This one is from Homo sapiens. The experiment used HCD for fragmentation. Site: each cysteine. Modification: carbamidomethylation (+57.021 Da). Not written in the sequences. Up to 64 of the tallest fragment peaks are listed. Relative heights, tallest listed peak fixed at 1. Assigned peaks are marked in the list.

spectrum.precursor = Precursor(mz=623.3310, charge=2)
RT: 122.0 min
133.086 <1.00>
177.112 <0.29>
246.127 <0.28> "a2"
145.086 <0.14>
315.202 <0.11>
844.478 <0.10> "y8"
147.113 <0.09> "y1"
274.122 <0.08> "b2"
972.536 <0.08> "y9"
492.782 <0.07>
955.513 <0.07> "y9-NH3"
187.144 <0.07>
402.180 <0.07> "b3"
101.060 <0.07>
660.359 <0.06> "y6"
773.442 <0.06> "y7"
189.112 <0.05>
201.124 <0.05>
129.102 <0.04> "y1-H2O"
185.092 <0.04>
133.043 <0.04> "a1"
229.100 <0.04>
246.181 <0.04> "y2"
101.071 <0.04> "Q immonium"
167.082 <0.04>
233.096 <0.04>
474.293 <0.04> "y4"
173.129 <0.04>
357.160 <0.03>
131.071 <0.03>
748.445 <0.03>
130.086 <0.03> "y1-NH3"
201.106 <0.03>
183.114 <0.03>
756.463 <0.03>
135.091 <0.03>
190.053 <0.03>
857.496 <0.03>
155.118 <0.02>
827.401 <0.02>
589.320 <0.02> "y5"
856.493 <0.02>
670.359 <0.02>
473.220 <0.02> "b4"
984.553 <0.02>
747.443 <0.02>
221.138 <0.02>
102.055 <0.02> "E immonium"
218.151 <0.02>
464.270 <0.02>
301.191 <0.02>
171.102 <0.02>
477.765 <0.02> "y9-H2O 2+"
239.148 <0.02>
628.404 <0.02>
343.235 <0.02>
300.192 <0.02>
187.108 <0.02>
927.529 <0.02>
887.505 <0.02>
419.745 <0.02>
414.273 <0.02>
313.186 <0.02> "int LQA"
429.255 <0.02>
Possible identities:
- CLQALADVEVK: very high, 99%
Formula: C53H92N14O18S
Error: +3.2 ppm
Backbone bonds with an ion: 8 of 10
From protein: Neurolysin, mitochondrial (NLN, Q9BYT8)
Protein positions: 88-98
Taxon: Homo sapiens
Order not fixed by the main ion series: C1-L2, V8-E9
Another precursor seems to contribute: EMPMQTLVPAK [z=2] - y2 218.151, y3 315.202, y4 414.273, y6 628.404, y7 756.463, y8 887.505, y9 984.553